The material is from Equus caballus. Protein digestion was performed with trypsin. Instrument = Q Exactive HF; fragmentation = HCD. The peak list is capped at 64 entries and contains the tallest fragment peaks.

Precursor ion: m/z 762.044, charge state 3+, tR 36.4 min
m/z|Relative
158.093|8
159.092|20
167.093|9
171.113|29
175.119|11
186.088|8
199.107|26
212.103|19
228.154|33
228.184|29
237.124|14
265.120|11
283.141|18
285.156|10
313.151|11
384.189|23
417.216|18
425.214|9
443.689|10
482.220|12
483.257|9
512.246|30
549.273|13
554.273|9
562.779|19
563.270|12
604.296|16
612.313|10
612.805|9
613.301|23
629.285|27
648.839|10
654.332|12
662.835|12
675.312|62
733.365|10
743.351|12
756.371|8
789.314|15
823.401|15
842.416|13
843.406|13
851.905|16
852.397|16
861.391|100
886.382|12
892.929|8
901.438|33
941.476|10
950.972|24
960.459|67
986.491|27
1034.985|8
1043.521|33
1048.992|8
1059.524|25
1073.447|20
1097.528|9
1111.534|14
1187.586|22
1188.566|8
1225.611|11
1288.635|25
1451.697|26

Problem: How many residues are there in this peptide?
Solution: Peptide length = 19 residues.

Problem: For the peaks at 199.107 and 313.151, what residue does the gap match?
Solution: The observed gap, 114.044, agrees with the residue mass of asparagine (N), 114.043.

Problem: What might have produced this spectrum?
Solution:
- TPNAVVGH[+57.0215]YTQVVWYSSYR 90%

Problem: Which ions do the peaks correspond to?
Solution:
ion	m/z
y1-NH3	158.093
Imm-W	159.092
a2	171.113
y1	175.119
int(NA)	186.088
b2	199.107
int(PN)	212.103
int(YT-CO)	237.124
int(YT)	265.120
int(PNA)	283.141
a3	285.156
b3	313.151
b4	384.189
b8^2+	417.216
y3	425.214
b5	483.257
y4	512.246
b10^2+	549.273
b11-H2O^2+	604.296
b11^2+	613.301
b12^2+	662.835
y5	675.312
parent-NH3^3+	756.371
y12^2+	823.401
y13^2+	851.905
y6	861.391
y14-NH3^2+	892.929
y14^2+	901.438
y15^2+	950.972
y7	960.459
y16^2+	986.491
y17^2+	1043.521
y8	1059.524
y9	1187.586
y10	1288.635
y11	1451.697

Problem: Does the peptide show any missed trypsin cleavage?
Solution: No.

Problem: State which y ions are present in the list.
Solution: y1, y3, y4, y5, y6, y7, y8, y9, y10, y11, y12, y13, y14, y15, y16 and y17.

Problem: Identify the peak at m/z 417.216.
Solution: Peak at m/z 417.216, assigned b8^2+: the first 8 residues (TPNAVVGH), charge 2+.

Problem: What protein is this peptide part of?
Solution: Cysteine-rich secretory protein 3 (CRISP3, O19010), residues 131 to 149 (shared; other genes: 1).